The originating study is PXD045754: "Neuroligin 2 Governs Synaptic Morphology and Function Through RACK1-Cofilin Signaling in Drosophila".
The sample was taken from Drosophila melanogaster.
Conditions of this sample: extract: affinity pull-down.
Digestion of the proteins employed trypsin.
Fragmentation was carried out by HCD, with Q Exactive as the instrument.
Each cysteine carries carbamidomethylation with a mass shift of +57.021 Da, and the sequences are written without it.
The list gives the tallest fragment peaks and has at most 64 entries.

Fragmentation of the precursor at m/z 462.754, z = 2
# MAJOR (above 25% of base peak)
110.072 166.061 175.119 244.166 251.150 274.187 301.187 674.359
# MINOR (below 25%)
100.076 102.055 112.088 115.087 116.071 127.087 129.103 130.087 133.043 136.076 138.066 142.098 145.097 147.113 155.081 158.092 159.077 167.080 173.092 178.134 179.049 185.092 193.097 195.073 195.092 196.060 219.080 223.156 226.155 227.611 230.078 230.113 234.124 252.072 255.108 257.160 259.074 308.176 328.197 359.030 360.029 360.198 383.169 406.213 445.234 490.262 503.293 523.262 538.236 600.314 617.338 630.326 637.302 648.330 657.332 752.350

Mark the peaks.
175.119 is y1 +R, 274.187 is y2 +V, 503.293 is y5 +TGA, 617.338 is y6 +N, 674.359 is y7 +G, 406.213 is y8++ +H, 251.150 is b2 +IH, 308.176 is b3 +G, 523.262 is b5 +NT, 158.092 is y1-NH3, 257.160 is y2-NH3, 328.197 is y3-NH3, 600.314 is y6-NH3, 657.332 is y7-NH3, 223.156 is a2, 159.077 is int. TG, 230.113 is int. TGA, 110.072 is immonium H, 112.088 is immonium R-NH3

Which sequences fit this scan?
IHGNTGAVR 99%

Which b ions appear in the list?
b2, b3 and b5.

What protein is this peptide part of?
Large ribosomal subunit protein eL33 (RpL35A, Q9VNB9), residues 124 to 132.

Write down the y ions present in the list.
y1, y2, y5, y6, y7 and y8.